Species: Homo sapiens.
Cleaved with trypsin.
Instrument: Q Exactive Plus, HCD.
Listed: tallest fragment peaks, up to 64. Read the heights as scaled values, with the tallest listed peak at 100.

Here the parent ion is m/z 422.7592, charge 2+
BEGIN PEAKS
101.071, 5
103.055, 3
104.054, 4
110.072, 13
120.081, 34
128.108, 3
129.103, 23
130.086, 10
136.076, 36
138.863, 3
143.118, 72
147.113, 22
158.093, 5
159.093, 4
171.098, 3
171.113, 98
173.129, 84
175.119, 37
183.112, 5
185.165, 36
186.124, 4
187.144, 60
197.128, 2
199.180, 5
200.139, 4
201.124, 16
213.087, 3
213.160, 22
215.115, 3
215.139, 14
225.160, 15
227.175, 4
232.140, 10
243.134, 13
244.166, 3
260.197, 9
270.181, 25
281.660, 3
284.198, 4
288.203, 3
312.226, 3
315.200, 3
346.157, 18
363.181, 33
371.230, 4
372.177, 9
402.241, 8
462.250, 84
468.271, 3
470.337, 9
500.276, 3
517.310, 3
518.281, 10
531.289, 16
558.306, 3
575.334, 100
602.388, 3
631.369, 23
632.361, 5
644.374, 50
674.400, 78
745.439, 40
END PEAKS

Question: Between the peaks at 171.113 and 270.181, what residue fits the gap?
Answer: Gap: 99.068 | Match: valine (V) | Residue mass: 99.068

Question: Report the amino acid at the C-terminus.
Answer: Arginine, R.

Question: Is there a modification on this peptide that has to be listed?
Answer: The answer is no.

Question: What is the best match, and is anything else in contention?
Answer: VAVLVMGR (99%)

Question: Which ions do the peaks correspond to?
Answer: 175.119 (y1 +R), 232.140 (y2 +G), 363.181 (y3 +M), 462.250 (y4 +V), 575.334 (y5 +L), 674.400 (y6 +V), 745.439 (y7 +A), 171.113 (b2 +VA), 270.181 (b3 +V), 158.093 (y1-NH3), 215.115 (y2-NH3), 346.157 (y3-NH3), 558.306 (y5-NH3), 143.118 (a2), 185.165 (int. VL-CO), 213.160 (int. VL), 284.198 (int. AVL), 312.226 (int. VLV), 104.054 (imm M)

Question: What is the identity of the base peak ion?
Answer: For m/z 575.334, the assignment is y5: the last 5 residues (LVMGR), charge 1+.

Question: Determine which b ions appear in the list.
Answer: b2 and b3.

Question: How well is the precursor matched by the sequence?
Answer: The expected m/z is 422.7573, making the error +4.5 ppm.